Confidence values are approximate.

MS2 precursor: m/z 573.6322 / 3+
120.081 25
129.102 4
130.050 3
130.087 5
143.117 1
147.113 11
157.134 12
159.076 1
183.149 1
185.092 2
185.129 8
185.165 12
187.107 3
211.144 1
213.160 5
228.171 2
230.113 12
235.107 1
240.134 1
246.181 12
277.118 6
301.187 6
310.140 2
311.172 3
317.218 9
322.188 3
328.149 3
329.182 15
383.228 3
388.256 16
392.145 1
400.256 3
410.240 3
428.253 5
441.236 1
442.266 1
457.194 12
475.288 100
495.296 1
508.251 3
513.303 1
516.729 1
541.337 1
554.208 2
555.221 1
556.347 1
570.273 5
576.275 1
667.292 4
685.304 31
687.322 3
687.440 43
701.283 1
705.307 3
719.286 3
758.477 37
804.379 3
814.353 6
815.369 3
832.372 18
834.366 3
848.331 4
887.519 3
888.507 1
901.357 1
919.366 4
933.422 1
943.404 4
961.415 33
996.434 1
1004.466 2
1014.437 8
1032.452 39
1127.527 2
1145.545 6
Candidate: LPTEEDFEALVSAAVK, 0.95
Modified residues: none
Formula: C77H123N17O27
Share of listed intensity explained: 87%
Residues the ladder does not order: L1-P2, T3-E4
Explained peaks: 475.288 -> y_5, 687.440 -> y_7, 1032.452 -> b_9, 758.477 -> y_8, 961.415 -> b_8, 685.304 -> b_6, 120.081 -> Imm-F, 832.372 -> b_7, 388.256 -> y_4, 329.182 -> int. VSAA, 157.134 -> int. AL-CO, 457.194 -> int. PTEE, 185.165 -> int. LV-CO, 230.113 -> int. SAA, 246.181 -> y_2, 147.113 -> y_1, 317.218 -> y_3, 185.129 -> int. AL, 1014.437 -> b_9-H2O, 1145.545 -> b_10, 277.118 -> int. FE, 213.160 -> int. LV, 130.087 -> y_1-NH3, 570.273 -> b_5, 943.404 -> b_8-H2O, 667.292 -> b_6-H2O, 129.102 -> y_1-H2O, 328.149 -> int. PTE, 804.379 -> a_7, 187.107 -> int. VS, 719.286 -> int. PTEEDF, 887.519 -> y_9, 1127.527 -> b_10-H2O, 310.140 -> int. PTE-H2O, 228.171 -> y_2-H2O, 441.236 -> b_4, 392.145 -> int. EDF, 159.076 -> int. SA, 933.422 -> a_8, 556.347 -> y_6-H2O, 211.144 -> b_2, 183.149 -> a_2

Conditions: The material is from Homo sapiens. Acquired with HCD fragmentation.